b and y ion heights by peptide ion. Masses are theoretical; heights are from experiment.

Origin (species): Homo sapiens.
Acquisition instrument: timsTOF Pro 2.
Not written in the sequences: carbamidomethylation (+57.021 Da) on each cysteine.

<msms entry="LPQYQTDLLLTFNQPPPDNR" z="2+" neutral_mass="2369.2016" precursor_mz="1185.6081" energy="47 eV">
<mz>289.16 339.20 501.24 598.29 630.32 695.35 731.37 823.41 846.40 937.45 959.48 1072.57 1084.52 1185.56 1185.65 1298.65</mz>
<intensity>41 46 32 51 83 100 14 89 32 72 34 30 61 37 41 15</intensity>
<ann>"y2" "b3" "y4" "y5" "b5" "y6" "b6" "y7" "b7" "y8" "b8" "b9" "y9" "y10" "b10" "y11"</ann>
</msms>

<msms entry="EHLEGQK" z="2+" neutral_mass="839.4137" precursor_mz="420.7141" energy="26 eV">
<mz>267.11 332.19 380.19 461.24 509.24 566.26 574.32 694.32 711.38</mz>
<intensity>55 49 58 47 29 39 100 30 9</intensity>
<ann>"b2" "y3" "b3" "y4" "b4" "b5" "y5" "b6" "y6"</ann>
</msms>

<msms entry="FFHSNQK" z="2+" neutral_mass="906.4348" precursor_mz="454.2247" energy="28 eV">
<mz>275.17 295.14 389.21 432.20 476.25 519.24 613.31 633.28 760.37 761.34</mz>
<intensity>33 40 41 61 80 44 100 39 34 27</intensity>
<ann>"y2" "b2" "y3" "b3" "y4" "b4" "y5" "b5" "y6" "b6"</ann>
</msms>

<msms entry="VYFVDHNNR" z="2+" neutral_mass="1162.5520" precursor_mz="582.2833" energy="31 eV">
<mz>263.14 403.20 410.21 540.26 655.29 754.36 761.36 901.43 1064.49</mz>
<intensity>55 37 43 56 21 26 25 100 25</intensity>
<ann>"b2" "y3" "b3" "y4" "y5" "y6" "b6" "y7" "y8"</ann>
</msms>

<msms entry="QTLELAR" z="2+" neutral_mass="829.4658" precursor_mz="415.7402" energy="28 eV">
<mz>246.16 343.20 359.24 488.28 585.32 601.37 656.36 702.41</mz>
<intensity>29 5 77 81 10 100 8 28</intensity>
<ann>"y2" "b3" "y3" "y4" "b5" "y5" "b6" "y6"</ann>
</msms>

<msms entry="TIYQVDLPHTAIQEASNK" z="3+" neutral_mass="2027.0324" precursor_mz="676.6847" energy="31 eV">
<mz>348.19 378.20 419.22 549.78 598.31 712.36 761.90 789.41 825.93 860.45 907.46 941.47</mz>
<intensity>100 49 47 20 24 55 59 51 98 43 88 41</intensity>
<ann>"y3" "b3" "y4" "y10^2" "y11^2" "y13^2" "y14^2" "y7" "y15^2" "y8" "y16^2" "b17^2"</ann>
</msms>

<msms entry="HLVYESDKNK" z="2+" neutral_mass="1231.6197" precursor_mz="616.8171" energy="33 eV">
<mz>251.15 261.16 350.22 513.28 591.31 642.32 729.36 844.38 883.42 972.48 982.48 1086.52 1095.57</mz>
<intensity>100 27 54 27 7 26 21 13 3 14 33 4 7</intensity>
<ann>"b2" "y2" "b3" "b4" "y5" "b5" "b6" "b7" "y7" "b8" "y8" "b9" "y9"</ann>
</msms>

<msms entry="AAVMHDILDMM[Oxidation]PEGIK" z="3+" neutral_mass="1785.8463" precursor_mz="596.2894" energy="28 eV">
<mz>543.31 622.78 690.35 738.36 773.36 821.39 966.47</mz>
<intensity>95 100 50 66 71 18 73</intensity>
<ann>"y5" "b11^2" "y6" "b7" "y13^2" "y7" "b9"</ann>
</msms>

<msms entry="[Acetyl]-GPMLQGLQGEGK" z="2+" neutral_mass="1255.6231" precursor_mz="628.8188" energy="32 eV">
<mz>204.13 333.18 390.20 518.26 626.30 631.34 739.38 867.44 924.46 1053.50</mz>
<intensity>42 63 100 81 61 60 28 24 12 24</intensity>
<ann>"y2" "y3" "y4" "y5" "b6" "y6" "b7" "b8" "b9" "b10"</ann>
</msms>